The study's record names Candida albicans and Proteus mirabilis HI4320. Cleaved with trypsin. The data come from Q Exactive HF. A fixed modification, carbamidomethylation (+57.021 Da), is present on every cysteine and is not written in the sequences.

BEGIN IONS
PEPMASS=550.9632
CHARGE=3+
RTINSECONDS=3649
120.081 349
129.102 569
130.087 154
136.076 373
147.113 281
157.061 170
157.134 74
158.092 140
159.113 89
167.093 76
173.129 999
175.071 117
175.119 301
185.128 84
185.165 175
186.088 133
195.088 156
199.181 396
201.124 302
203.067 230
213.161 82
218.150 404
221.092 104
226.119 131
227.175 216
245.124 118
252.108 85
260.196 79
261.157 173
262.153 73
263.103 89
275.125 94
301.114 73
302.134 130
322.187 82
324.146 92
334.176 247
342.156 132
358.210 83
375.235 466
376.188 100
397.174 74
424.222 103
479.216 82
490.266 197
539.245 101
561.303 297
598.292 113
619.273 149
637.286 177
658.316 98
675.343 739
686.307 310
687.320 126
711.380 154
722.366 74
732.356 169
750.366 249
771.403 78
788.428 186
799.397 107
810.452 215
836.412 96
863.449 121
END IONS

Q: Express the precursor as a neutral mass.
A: 1649.868 Da, which is the difference m/z − 1.00728 multiplied by 3.

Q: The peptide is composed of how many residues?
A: 15 residues in total.

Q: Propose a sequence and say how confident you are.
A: GFHHGTLLINADLSR
Probability correct: 99%

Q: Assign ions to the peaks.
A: 120.081: imm F; 158.092: y1-NH3; 175.119: y1; 245.124: y2-NH3; 262.153: y2; 301.114: int NAD; 324.146: b3-H2O; 342.156: b3; 358.210: y3-NH3; 375.235: y3; 479.216: b4; 490.266: y4; 561.303: y5; 619.273: b6-H2O; 637.286: b6; 658.316: y6-NH3; 675.343: y6; 732.356: b7-H2O; 750.366: b7; 771.403: y7-NH3; 788.428: y7; 863.449: b8

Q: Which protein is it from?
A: Lipoate-protein ligase A (lplA, B4ETM3, Proteus mirabilis), residues 148 to 162.

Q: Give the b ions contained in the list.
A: b3, b4, b6, b7 and b8.

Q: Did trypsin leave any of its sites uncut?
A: No, none.